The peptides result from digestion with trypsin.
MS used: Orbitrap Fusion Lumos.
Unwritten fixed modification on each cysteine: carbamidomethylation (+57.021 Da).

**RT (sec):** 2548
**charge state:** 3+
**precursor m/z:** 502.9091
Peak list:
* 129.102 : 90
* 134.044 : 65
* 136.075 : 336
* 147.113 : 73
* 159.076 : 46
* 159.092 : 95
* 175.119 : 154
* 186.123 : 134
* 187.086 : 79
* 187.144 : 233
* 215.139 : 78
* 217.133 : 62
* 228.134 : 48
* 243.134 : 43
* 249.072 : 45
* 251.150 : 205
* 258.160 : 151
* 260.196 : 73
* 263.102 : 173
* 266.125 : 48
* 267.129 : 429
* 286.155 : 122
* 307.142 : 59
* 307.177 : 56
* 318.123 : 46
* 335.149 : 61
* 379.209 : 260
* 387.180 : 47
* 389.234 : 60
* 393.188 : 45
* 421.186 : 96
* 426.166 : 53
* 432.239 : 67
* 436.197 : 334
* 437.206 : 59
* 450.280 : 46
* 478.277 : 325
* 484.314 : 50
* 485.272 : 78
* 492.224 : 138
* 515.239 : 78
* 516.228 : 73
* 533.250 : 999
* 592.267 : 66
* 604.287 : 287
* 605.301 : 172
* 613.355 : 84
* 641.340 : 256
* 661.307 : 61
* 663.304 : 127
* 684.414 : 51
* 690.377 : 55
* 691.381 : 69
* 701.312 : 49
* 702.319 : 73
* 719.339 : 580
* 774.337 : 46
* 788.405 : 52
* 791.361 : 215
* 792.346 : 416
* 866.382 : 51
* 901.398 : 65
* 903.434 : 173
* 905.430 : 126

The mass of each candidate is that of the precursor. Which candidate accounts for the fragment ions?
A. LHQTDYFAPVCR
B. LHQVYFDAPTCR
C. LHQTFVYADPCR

Option: B; peptide: LHQVYFDAPTCR. Matched b and y ion counts: 5 for A, 13 for B and 4 for C.

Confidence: 99%
Assigned peaks: immonium Y 136.075, y1 175.119, internal QV 228.134, b2 251.150, internal FD 263.102, internal HQ 266.125, y4^2+ 267.129, y2-NH3 318.123, y2 335.149, b3 379.209, internal YFD 426.166, y3 436.197, a4 450.280, b4 478.277, y4-H2O 515.239, y4-NH3 516.228, y4 533.250, y5 604.287, b5 641.340, b6 788.405, y7 866.382, b7 903.434